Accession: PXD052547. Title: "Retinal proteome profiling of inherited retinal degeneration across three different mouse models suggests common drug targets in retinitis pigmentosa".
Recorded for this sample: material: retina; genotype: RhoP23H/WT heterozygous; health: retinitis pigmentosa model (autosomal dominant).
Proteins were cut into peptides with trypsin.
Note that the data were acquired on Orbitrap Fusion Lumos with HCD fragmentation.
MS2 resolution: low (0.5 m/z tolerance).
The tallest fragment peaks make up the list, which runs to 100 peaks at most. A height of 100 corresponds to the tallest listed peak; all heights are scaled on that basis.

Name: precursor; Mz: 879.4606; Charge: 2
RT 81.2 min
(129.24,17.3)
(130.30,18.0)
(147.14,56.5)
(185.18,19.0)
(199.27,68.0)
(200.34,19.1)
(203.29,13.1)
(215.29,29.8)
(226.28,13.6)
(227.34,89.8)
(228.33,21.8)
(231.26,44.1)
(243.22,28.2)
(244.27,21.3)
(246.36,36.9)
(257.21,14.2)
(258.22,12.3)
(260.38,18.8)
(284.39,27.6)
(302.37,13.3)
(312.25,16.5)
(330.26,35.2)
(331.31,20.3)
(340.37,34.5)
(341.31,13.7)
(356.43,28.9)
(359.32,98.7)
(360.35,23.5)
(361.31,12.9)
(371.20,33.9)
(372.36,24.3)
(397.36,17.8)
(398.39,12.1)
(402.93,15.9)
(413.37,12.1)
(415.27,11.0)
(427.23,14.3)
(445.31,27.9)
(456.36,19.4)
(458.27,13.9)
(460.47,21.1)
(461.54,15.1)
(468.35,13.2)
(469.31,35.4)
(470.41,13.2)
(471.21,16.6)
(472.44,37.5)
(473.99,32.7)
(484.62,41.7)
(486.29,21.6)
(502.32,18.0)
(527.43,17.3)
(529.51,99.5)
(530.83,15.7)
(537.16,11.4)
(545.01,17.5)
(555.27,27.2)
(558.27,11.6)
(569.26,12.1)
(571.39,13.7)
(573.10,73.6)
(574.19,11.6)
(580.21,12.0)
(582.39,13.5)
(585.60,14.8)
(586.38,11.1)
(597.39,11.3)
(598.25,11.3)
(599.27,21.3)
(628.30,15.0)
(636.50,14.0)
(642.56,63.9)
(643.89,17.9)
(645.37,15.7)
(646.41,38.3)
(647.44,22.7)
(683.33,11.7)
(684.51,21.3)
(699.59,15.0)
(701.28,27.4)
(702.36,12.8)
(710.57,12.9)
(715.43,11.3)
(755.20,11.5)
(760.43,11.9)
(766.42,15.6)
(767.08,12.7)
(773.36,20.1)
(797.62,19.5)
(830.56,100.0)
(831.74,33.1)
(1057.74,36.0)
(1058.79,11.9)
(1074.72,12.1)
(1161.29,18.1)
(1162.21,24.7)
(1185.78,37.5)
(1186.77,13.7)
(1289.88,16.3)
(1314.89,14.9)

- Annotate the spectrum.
  129.24 [y1-H2O] | 147.14 [y1] | 231.26 [b2] | 246.36 [y2] | 312.25 [b3-H2O] | 330.26 [b3] | 359.32 [y3] | 360.35 [y3 13C] | 427.23 [b4-H2O] | 445.31 [b4] | 472.44 [y4] | 502.32 [b5] | 529.51 [y5] | 555.27 [b6-H2O] | 642.56 [y6] | 683.33 [b7-H2O] | 701.28 [b7] | 702.36 [b7 13C] | 830.56 [y8] | 831.74 [y8 13C] | 1057.74 [y10] | 1058.79 [y10 13C] | 1185.78 [y11] | 1186.77 [y11 13C]

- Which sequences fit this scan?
  1) DDVDGAQNIGMLGILVK (prob. 99%)

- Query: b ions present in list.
  b2, b3, b4, b5 and b7.

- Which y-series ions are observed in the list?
  y1, y2, y3, y4, y5, y6, y8, y10 and y11.